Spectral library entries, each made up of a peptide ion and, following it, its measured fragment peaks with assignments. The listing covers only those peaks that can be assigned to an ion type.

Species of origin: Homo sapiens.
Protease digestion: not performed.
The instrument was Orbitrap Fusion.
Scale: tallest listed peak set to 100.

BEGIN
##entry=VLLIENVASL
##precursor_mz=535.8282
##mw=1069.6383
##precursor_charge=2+
86.097,100 (immonium L/I)
132.103,60 (y_1)
159.078,9 (int. AS)
185.166,36 (a_2)
199.182,10 (int. LL-CO)
201.125,11 (y_2-H2O)
213.161,44 (b_2)
219.136,89 (y_2)
227.178,12 (int. LL)
244.094,6 (int. EN)
290.174,9 (y_3)
326.247,26 (b_3)
343.164,9 (int. ENV)
372.193,9 (int. NVAS)
439.332,12 (b_4)
456.250,8 (int. IENV)
568.376,8 (b_5)
614.321,11 (y_6-H2O)
632.331,13 (y_6)
665.391,6 (b_6-NH3)
682.421,26 (b_6)
727.400,7 (y_7-H2O)
745.414,7 (y_7)
764.463,7 (b_7-NH3)
781.490,43 (b_7)
835.501,23 (b_8-NH3)
840.490,15 (y_8-H2O)
852.527,89 (b_8)
858.501,19 (y_8)
921.550,19 (b_9-H2O)
922.541,16 (b_9-NH3)
939.559,37 (b_9)
END
Probability correct: 0.99

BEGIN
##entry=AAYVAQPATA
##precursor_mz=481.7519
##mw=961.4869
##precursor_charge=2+
84.044,8 (immonium Q-NH3)
90.055,10 (y_1)
101.071,9 (immonium Q)
115.087,17 (a_2)
136.075,100 (immonium Y)
141.102,13 (int. PA-CO)
143.081,22 (b_2)
169.097,20 (int. PA)
173.092,16 (y_2-H2O)
191.102,50 (y_2)
200.103,11 (int. AQ)
235.144,20 (int. YV-CO)
244.129,13 (y_3-H2O)
263.139,13 (int. YV)
270.145,18 (int. PAT)
297.155,5 (int. AQP)
299.171,7 (int. VAQ)
306.145,43 (b_3)
334.177,9 (int. AYV)
341.182,45 (y_4-H2O)
359.193,82 (y_4)
377.219,13 (a_4)
405.214,36 (b_4)
448.255,12 (a_5)
462.235,11 (int. YVAQ)
469.239,7 (y_5-H2O)
472.745,17 (parent-H2O++)
476.251,27 (b_5)
487.252,13 (y_5)
540.280,16 (y_6-H2O)
558.289,12 (y_6)
587.282,6 (b_6-NH3)
604.310,57 (b_6)
772.398,20 (b_8)
802.414,44 (y_8-H2O)
873.445,9 (b_9)
END
Probability correct: 0.99

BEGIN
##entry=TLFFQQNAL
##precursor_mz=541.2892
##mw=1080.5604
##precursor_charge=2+
84.044,9 (immonium Q-NH3)
86.096,26 (immonium L/I)
87.055,7 (immonium N)
101.071,11 (immonium Q)
120.081,28 (immonium F)
132.102,27 (y_1)
158.092,3 (int. NA-CO)
186.088,3 (int. NA)
187.144,55 (a_2)
203.139,11 (y_2)
215.139,35 (b_2)
243.109,3 (int. QN)
257.125,3 (int. QQ)
267.150,10 (int. FF-CO)
276.135,6 (int. FQ)
295.145,5 (int. FF)
314.146,3 (int. QNA)
317.184,8 (y_3)
362.208,20 (b_3)
404.194,3 (int. FQQ)
423.203,7 (int. FFQ)
427.231,3 (y_4-H2O)
428.215,7 (y_4-NH3)
445.242,9 (y_4)
481.281,5 (a_4)
509.277,11 (b_4)
551.263,3 (int. FFQQ)
556.274,4 (y_5-NH3)
573.300,8 (y_5)
619.325,4 (b_5-H2O)
637.335,13 (b_5)
703.343,4 (y_6-NH3)
720.369,5 (y_6)
747.383,3 (b_6-H2O)
748.371,3 (b_6-NH3)
765.394,14 (b_6)
850.412,5 (y_7-NH3)
851.443,3 (a_7)
862.411,8 (b_7-NH3)
867.436,11 (y_7)
879.436,57 (b_7)
922.480,4 (a_8)
932.463,5 (b_8-H2O)
933.449,15 (b_8-NH3)
950.473,100 (b_8)
END
Probability correct: 0.99

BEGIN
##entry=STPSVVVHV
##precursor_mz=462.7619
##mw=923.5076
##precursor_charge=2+
110.071,9 (immonium H)
157.097,2 (int. PS-CO)
161.092,5 (a_2)
167.081,2 (int. PS-H2O)
185.092,2 (int. PS)
187.108,1 (int. SV)
189.087,8 (b_2)
237.135,2 (y_2-H2O)
255.145,10 (y_2)
266.150,3 (int. PSV-H2O)
284.161,3 (int. PSV)
286.176,2 (int. SVV)
354.215,2 (y_3)
383.229,3 (int. PSVV)
453.283,3 (y_4)
482.297,2 (int. PSVVV)
552.352,3 (y_5)
619.357,4 (int. PSVVVH)
639.383,9 (y_6)
736.436,100 (y_7)
END
Probability correct: 0.99

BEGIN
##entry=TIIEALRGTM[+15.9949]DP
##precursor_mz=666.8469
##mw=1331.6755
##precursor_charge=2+
116.070,5 (y_1)
187.144,16 (a_2)
215.139,8 (b_2)
231.098,5 (y_2)
536.204,4 (y_5)
559.779,3 (y_10++)
641.387,2 (b_6)
657.843,3 (parent-H2O++)
692.304,4 (y_6)
797.487,5 (b_7)
876.428,7 (y_8)
1005.467,13 (y_9)
1054.549,5 (y_10-CH4SO)
1102.594,12 (b_10)
1118.551,17 (y_10)
1217.622,17 (b_11)
1332.682,100 (parent)
END
Probability correct: 0.99